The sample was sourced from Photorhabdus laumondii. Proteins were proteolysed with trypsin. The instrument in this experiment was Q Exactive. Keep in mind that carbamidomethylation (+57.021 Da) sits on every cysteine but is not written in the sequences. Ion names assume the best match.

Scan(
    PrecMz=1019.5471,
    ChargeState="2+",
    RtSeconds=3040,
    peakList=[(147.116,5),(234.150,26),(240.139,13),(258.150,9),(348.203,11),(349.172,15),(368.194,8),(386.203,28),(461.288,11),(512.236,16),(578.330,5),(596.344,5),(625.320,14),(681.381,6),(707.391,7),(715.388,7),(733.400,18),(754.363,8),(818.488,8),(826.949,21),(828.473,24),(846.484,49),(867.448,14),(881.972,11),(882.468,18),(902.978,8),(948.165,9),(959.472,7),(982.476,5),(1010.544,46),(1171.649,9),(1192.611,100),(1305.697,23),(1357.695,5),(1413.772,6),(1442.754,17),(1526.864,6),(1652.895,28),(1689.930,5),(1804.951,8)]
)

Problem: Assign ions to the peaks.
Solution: 348.203 [internal PLH]; 349.172 [y3]; 368.194 [b3-H2O]; 386.203 [b3]; 461.288 [internal PLHI]; 512.236 [y4]; 578.330 [b5-H2O]; 596.344 [b5]; 625.320 [y5]; 681.381 [internal PLDIEL]; 707.391 [b12^2]; 715.388 [b6-H2O]; 733.400 [b6]; 754.363 [y6]; 818.488 [a7]; 826.949 [y14^2]; 828.473 [b7-H2O]; 846.484 [b7]; 867.448 [y7]; 881.972 [y15-H2O^2]; 882.468 [y15-NH3^2]; 902.978 [b15^2]; 982.476 [y8]; 1010.544 [prec-H2O^2]; 1171.649 [b10]; 1192.611 [y10]; 1305.697 [y11]; 1413.772 [b12]; 1442.754 [y12]; 1526.864 [b13]; 1652.895 [y14]; 1689.930 [b14]; 1804.951 [b15]

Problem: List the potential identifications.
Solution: EKQPLHIPLDIELYDSK
Posterior probability: 99%

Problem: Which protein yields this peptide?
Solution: Aminopeptidase N (pepN, A0A6L9JHA6), residues 477 to 493.

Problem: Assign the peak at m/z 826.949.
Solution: The identity of the m/z 826.949 peak is y14^2: the last 14 residues (PLHIPLDIELYDSK), charge 2+.

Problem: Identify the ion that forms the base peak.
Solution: The peak at m/z 1192.611 is assigned to y10, which represents the last 10 residues (PLDIELYDSK), charge 1+.